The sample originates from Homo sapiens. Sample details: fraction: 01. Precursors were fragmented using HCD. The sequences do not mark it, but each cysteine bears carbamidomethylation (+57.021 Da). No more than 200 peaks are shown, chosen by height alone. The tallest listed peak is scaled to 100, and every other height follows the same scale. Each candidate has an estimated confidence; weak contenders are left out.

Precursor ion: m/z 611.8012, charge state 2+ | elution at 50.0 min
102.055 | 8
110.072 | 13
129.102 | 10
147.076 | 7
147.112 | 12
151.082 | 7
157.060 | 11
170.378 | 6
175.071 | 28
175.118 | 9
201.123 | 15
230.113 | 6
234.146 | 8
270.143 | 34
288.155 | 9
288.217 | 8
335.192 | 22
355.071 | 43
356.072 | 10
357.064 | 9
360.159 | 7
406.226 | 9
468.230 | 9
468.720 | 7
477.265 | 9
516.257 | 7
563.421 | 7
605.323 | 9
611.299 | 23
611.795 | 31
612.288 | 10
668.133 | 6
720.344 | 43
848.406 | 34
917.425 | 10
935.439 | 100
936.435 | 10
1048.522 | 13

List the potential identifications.
1. SSLSQDQAATSK - 99%

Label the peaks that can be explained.
129.102: y1-H2O, 147.076: a2, 147.112: y1, 157.060: b2-H2O, 175.071: b2, 201.123: internal-SL, 234.146: y2, 270.143: b3-H2O, 288.155: b3, 335.192: y3, 406.226: y4, 468.230: y9(2+), 477.265: y5, 516.257: y10-NH3(2+), 605.323: y6, 611.795: parent(2+), 720.344: y7, 848.406: y8, 917.425: y9-H2O, 935.439: y9, 936.435: y9 13C, 1048.522: y10

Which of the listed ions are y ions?
y1, y2, y3, y4, y5, y6, y7, y8, y9 and y10.

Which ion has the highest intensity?
m/z 935.439 is assigned as y9, that is, the last 9 residues (SQDQAATSK), charge 1+.

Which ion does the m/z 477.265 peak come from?
m/z 477.265 is labelled y5, which refers to the last 5 residues (AATSK), charge 1+.